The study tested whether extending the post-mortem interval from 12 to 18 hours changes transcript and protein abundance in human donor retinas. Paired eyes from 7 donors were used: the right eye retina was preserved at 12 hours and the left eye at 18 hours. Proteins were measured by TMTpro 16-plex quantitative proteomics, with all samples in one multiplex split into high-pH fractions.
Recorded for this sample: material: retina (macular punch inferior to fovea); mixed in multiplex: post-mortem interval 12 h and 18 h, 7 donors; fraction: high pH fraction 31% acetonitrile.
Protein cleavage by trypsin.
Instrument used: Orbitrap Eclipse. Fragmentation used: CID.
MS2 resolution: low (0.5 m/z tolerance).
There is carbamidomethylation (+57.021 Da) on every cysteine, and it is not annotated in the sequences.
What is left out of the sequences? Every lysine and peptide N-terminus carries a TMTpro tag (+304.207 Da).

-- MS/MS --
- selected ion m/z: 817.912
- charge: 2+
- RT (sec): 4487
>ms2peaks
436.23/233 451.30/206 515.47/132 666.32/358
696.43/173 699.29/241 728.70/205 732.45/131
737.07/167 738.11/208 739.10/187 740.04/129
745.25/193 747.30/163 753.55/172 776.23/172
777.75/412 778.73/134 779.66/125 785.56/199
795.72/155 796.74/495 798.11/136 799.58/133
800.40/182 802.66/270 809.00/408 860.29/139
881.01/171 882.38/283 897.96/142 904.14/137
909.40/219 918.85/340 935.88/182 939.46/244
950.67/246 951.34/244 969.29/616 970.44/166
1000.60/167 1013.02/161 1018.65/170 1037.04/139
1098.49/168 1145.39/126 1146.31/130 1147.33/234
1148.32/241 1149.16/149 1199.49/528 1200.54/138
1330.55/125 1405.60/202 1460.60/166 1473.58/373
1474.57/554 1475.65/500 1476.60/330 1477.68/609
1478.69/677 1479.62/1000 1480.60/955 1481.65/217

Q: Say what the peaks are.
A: 696.43 (y6); 882.38 (y7); 969.29 (y8); 1098.49 (y9); 1199.49 (y10); 436.23 (b1); 666.32 (b3); 939.46 (b5); 1460.60 (b10); 809.00 (precursor-H2O++); 970.44 (y8 isotope); 1200.54 (y10 isotope)

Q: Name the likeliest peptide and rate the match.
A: {"MTESWFSSLSR": "secure, 99%"}

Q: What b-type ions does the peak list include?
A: b1, b3, b5 and b10.